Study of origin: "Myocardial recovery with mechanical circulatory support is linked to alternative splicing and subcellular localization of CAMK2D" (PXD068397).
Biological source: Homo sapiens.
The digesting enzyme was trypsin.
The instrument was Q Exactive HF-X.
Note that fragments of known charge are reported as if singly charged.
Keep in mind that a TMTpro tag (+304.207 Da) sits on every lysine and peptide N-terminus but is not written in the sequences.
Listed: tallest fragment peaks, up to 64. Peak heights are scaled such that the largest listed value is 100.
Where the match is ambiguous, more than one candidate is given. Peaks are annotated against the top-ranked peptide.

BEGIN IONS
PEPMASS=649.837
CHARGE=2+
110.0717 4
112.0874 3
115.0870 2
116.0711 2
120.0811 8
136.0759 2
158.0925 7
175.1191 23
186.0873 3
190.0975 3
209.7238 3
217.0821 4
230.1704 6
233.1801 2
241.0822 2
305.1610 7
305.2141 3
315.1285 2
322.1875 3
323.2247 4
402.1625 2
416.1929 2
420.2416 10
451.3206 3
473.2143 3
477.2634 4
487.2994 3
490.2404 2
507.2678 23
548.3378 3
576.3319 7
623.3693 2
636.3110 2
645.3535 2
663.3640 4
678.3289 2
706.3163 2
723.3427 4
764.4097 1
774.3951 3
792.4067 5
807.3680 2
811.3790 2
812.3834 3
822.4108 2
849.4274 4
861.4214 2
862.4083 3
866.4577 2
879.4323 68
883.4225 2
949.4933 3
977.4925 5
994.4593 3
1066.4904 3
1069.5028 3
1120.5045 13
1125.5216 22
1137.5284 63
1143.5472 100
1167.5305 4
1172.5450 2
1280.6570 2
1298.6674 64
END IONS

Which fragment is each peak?
y1 at 175.12 | y2 at 322.19 | y4 at 507.27 | y5 at 636.31 | y6 at 723.34 | y7 at 822.41 | y8 at 879.43 | b1 at 420.24 | b2 at 477.26 | b3 at 576.33 | b4 at 663.36 | b5 at 792.41 | b6 at 849.43 | b7 at 977.49 | y1-NH3 at 158.09 | y2-NH3 at 305.16 | y4-NH3 at 490.24 | y6-NH3 at 706.32 | y8-H2O at 861.42 | y8-NH3 at 862.41 | b4-H2O at 645.35 | b5-H2O at 774.40 | a3 at 548.34 | a5 at 764.41 | a7 at 949.49 | parent at 1298.67 | int. EGQ at 315.13 | int. SEGQ at 402.16 | immonium R-NH3 at 112.09 | immonium F at 120.08 | whole tag at 305.21

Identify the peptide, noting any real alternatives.
DGVSEGQFR
Certainty: almost certain, 99%
Could also be: nothing close